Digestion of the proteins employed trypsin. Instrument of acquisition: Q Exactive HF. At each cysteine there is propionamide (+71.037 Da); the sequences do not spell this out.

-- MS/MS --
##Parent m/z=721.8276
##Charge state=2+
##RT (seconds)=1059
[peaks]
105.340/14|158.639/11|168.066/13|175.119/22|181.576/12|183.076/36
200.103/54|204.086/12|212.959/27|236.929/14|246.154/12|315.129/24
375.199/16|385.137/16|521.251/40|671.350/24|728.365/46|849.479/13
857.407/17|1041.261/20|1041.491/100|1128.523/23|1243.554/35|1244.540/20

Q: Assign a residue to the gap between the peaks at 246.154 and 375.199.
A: A residue mass of 129.043, that of glutamate (E), matches the observed gap of 129.045.

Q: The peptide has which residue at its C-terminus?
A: R (arginine).

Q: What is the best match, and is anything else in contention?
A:
  AQDSPSEGPAQEAR [99%]

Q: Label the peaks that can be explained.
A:
175.119,y1+
183.076,b2-NH3+
200.103,b2+
246.154,y2+
315.129,b3+
375.199,y3+
385.137,b4-NH3+
521.251,y10++
671.350,y6+
728.365,y7+
857.407,y8+
1041.491,y10+
1128.523,y11+
1243.554,y12+